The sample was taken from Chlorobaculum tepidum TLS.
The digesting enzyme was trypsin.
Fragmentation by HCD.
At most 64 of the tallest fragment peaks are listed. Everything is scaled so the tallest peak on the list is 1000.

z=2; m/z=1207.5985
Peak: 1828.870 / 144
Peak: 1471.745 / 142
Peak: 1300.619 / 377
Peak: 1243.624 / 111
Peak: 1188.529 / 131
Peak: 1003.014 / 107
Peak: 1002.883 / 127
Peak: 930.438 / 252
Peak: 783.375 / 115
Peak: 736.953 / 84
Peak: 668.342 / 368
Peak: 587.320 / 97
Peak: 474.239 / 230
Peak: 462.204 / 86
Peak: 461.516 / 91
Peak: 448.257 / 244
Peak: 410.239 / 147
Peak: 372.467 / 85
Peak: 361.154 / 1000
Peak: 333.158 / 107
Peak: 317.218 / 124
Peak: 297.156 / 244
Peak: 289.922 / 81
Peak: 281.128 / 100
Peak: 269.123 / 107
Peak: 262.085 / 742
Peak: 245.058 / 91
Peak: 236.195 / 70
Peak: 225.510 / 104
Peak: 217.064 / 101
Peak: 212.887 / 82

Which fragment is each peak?
y3	317.218
y4	448.257
y6	668.342
y7	783.375
y8	930.438
y11	1300.619
b2	262.085
b3	361.154
b4	474.239
b5	587.320
b2-NH3	245.058
b3-CH4SO	297.156
b4-CH4SO	410.239
a3	333.158

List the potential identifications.
M[+15.9949]NVLIDQNGILEQFDGYMGLK, fairly high

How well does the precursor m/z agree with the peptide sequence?
Compared with the calculated m/z (1207.5902), the error amounts to +6.9 ppm.